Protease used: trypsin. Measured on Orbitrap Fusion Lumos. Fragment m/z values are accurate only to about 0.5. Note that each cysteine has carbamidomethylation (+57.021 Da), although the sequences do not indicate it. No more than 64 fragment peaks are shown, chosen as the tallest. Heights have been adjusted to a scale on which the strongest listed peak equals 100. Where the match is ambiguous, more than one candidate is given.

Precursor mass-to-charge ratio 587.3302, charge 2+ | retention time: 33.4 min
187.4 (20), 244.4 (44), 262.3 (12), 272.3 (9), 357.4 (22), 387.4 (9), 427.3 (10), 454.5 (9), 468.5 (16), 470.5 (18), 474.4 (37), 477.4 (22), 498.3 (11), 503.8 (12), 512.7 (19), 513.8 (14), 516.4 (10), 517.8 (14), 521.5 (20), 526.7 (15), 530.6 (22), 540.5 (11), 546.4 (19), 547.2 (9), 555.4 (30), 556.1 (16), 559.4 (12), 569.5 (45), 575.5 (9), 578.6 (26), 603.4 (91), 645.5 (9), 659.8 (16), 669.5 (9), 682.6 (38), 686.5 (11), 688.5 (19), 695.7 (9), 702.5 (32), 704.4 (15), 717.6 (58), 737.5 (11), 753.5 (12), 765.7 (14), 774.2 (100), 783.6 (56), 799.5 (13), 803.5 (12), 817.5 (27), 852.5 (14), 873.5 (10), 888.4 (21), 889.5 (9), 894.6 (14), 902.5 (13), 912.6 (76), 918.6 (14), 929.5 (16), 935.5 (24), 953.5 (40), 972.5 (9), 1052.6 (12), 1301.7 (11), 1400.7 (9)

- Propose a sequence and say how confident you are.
  GGM[Oxidation]ETLVLLPK (very strong, 99%)

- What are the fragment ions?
  912.6  y8
783.6  y7
569.5  y5
244.4  y2
682.6  y6
817.5  b8
578.6  precursor-H2O^2
530.6  y9^2
357.4  y3
470.5  y4
704.4  b7
765.7  y7-H2O
799.5  b8-H2O
262.3  b3
686.5  b7-H2O

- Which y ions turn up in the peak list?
  y2, y3, y4, y5, y6, y7, y8 and y9.

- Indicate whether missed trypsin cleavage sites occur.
  Missed cleavages: none.

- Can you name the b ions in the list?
  b3, b7 and b8.

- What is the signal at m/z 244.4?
  The peak at m/z 244.4 is the ion y2, which here means the last 2 residues (PK), charge 1+.